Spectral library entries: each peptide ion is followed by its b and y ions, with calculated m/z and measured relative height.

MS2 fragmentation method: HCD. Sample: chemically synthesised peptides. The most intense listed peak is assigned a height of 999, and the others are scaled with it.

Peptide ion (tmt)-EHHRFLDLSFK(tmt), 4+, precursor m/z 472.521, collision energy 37
* 248.639=10 = b2 2+
* 262.176=40 = y2 2+
* 263.815=10 = b4 3+
* 312.838=20 = b5 3+
* 317.169=10 = b3 2+
* 350.533=20 = b6 3+
* 359.213=80 = b1
* 376.276=649 = y1
* 388.875=290 = b7 3+
* 395.220=80 = b4 2+
* 468.754=40 = b5 2+
* 496.272=80 = b2
* 523.344=390 = y2
* 525.296=70 = b6 2+
* 582.809=999 = b7 2+
* 610.376=150 = y3
* 633.331=20 = b3
* 639.351=110 = b8 2+
* 682.867=50 = b9 2+

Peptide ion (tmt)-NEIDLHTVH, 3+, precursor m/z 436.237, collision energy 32
* 156.077=430 = y1
* 247.130=260 = y4 2+
* 255.145=100 = y2
* 303.672=140 = y5 2+
* 344.213=160 = b1
* 356.193=160 = y3
* 361.185=20 = y6 2+
* 473.256=719 = b2
* 476.258=90 = b6 2+
* 493.252=140 = y4
* 526.782=50 = b7 2+
* 576.317=20 = b8 2+
* 586.340=130 = b3
* 606.336=40 = y5
* 701.367=999 = b4
* 721.363=70 = y6
* 814.451=220 = b5

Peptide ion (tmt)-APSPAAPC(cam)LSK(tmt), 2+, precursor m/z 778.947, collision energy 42
* 301.207=999 = b1
* 376.276=290 = y1
* 398.260=100 = b2
* 417.241=60 = y5 2+
* 463.308=350 = y2
* 485.292=220 = b3
* 576.392=170 = y3
* 653.382=220 = b5
* 724.419=140 = b6
* 736.422=90 = y4
* 833.475=649 = y5
* 904.512=110 = y6
* 975.549=30 = y7
* 981.503=10 = b8
* 1072.602=90 = y8
* 1094.587=10 = b9
* 1159.634=10 = y9
* 1256.687=50 = y10

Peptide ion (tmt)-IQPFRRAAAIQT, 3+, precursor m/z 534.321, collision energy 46
* 120.066=482 = y1
* 248.124=35 = y2
* 343.254=658 = b1
* 432.245=24 = y4
* 436.271=94 = b5 2+
* 471.313=999 = b2
* 514.322=59 = b6 2+
* 549.840=106 = b7 2+
* 568.366=59 = b3
* 585.359=447 = b8 2+
* 620.877=165 = b9 2+
* 677.419=47 = b10 2+
* 715.434=153 = b4
* 741.449=35 = b11 2+
* 871.535=59 = b5
* 1169.710=24 = b8

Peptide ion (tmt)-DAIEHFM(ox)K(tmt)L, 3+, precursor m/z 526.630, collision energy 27
* 318.701=10 = y3 2+
* 345.197=50 = b1
* 392.235=230 = y4 2+
* 398.214=999 = b5 2+
* 416.234=40 = b2
* 460.765=250 = y5 2+
* 471.748=350 = b6 2+
* 489.360=290 = y2
* 525.286=30 = y6 2+
* 529.318=120 = b3
* 545.265=210 = b7 2+
* 617.347=30 = y8 2+
* 636.395=260 = y3
* 658.361=460 = b4
* 783.464=180 = y4
* 795.420=150 = b5

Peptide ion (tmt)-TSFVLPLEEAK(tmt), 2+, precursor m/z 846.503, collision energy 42
* 331.218=330 = b1
* 376.276=400 = y1
* 418.250=589 = b2
* 447.313=370 = y2
* 565.318=999 = b3
* 576.355=180 = y3
* 664.387=669 = b4
* 705.398=120 = y4
* 777.471=260 = b5
* 818.482=50 = y5
* 874.524=20 = b6
* 915.535=350 = y6
* 987.608=20 = b7
* 1028.619=70 = y7
* 1116.650=10 = b8
* 1127.687=20 = y8

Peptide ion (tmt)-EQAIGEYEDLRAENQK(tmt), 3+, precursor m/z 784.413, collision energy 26
* 359.213=50 = b1
* 376.276=30 = y1
* 487.271=40 = b2
* 487.783=10 = y6 2+
* 504.334=20 = y2
* 544.325=999 = y7 2+
* 558.308=40 = b3
* 601.838=60 = y8 2+
* 618.377=50 = y3
* 671.393=60 = b4
* 728.414=10 = b5
* 747.420=20 = y4
* 747.891=70 = y10 2+
* 767.391=30 = b11 2+
* 818.457=40 = y5
* 840.923=40 = y12 2+
* 857.457=50 = b6
* 867.431=30 = b13 2+
* 897.465=20 = y13 2+
* 932.984=20 = y14 2+
* 988.482=20 = b15 2+
* 997.013=30 = y15 2+
* 1149.562=20 = b8
* 1264.589=170 = b9

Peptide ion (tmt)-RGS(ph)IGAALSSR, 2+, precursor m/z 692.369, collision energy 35
* 175.119=999 = y1
* 262.151=190 = y2
* 349.183=170 = y3
* 386.271=490 = b1
* 390.702=50 = b5 2+
* 426.221=70 = b6 2+
* 443.293=110 = b2
* 461.739=150 = b7 2+
* 462.267=160 = y4
* 518.281=70 = b8 2+
* 533.304=180 = y5
* 661.363=460 = y7
* 774.447=549 = y8
* 922.471=50 = b7
* 1209.619=110 = b10

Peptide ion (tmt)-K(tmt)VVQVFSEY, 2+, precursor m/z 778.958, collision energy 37
* 182.081=40 = y1
* 457.315=999 = b4 2+
* 506.850=400 = b5 2+
* 580.384=200 = b6 2+
* 587.428=130 = b1
* 623.900=100 = b7 2+
* 686.497=90 = b2
* 688.421=30 = b8 2+
* 785.565=110 = b3
* 913.624=190 = b4
* 1012.692=60 = b5
* 1159.760=20 = b6

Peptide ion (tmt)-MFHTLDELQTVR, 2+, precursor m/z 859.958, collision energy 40
* 175.119=539 = y1
* 274.187=100 = y2
* 361.211=999 = b1
* 375.235=100 = y3
* 487.752=490 = b6 2+
* 503.294=100 = y4
* 508.279=579 = b2
* 552.273=490 = b7 2+
* 606.323=20 = y10 2+
* 608.815=130 = b8 2+
* 616.378=420 = y5
* 645.338=330 = b3
* 672.845=30 = b9 2+
* 745.420=889 = y6
* 859.470=110 = b5
* 860.447=969 = y7
* 973.531=210 = y8
* 974.497=310 = b6
* 1074.579=360 = y9
* 1103.539=140 = b7
* 1211.638=260 = y10
* 1216.623=60 = b8
* 1344.682=20 = b9
* 1358.706=200 = y11
* 1445.730=30 = b10